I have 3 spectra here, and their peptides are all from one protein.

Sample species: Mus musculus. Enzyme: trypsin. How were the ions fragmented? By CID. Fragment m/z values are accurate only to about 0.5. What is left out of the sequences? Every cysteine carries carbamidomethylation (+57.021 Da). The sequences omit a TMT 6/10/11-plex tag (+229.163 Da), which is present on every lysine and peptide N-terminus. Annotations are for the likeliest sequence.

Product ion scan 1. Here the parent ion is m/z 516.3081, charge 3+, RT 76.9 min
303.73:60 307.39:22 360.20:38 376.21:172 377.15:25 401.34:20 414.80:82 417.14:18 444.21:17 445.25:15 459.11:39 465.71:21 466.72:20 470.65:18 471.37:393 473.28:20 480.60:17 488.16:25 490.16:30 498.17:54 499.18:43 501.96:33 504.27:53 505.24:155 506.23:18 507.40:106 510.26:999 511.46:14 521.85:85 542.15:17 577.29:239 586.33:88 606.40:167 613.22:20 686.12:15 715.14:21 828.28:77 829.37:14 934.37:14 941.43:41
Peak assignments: 303.73 y3²⁺, 360.20 y4²⁺, 376.21 y1, 377.15 y1 13C, 414.80 b6²⁺, 471.37 b7²⁺, 488.16 y2-NH3, 505.24 y2, 506.23 y2 13C, 521.85 b8²⁺, 577.29 b9-H2O²⁺, 586.33 b9²⁺, 606.40 y3, 715.14 b5, 828.28 b6, 829.37 b6 13C, 941.43 b7
Best hit: ADIEGLLTEK
Conf.: confident, 98%

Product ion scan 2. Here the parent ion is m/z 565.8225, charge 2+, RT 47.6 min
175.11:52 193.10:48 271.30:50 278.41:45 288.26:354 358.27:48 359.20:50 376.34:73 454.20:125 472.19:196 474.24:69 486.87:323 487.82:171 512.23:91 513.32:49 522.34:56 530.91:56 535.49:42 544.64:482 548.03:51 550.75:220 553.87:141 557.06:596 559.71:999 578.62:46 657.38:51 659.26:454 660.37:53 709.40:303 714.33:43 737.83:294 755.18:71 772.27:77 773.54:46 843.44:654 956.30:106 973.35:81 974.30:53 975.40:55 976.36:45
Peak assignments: 175.11 y1, 288.26 y2, 359.20 b1, 474.24 y4, 557.06 precursor-H2O²⁺, 657.38 b4, 714.33 b5, 772.27 y7, 843.44 b6, 956.30 b7
Best hit: EQGLGELR
Conf.: confident, 99%

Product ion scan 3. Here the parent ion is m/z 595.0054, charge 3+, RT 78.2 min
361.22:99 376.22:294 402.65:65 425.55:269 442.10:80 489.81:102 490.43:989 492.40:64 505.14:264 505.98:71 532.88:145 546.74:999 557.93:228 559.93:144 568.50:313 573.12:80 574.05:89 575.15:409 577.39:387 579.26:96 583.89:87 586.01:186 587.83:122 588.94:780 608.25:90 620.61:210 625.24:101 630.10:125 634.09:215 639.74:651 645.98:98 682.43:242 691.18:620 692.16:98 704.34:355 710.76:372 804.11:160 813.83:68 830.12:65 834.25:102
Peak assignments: 361.22 b4²⁺, 376.22 y1, 402.65 y5²⁺, 425.55 b5²⁺, 490.43 b6²⁺, 505.14 y2, 505.98 y2 13C, 546.74 b7²⁺, 575.15 b8²⁺, 588.94 precursor-H2O³⁺, 608.25 b3, 634.09 y3, 639.74 b9²⁺, 691.18 y4, 692.16 y4 13C, 704.34 b10²⁺, 804.11 y5
Best hit: LQHLEELGEEK
Conf.: confident, 99%

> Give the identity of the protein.
Golgin subfamily A member 4 (Golga4, Q91VW5).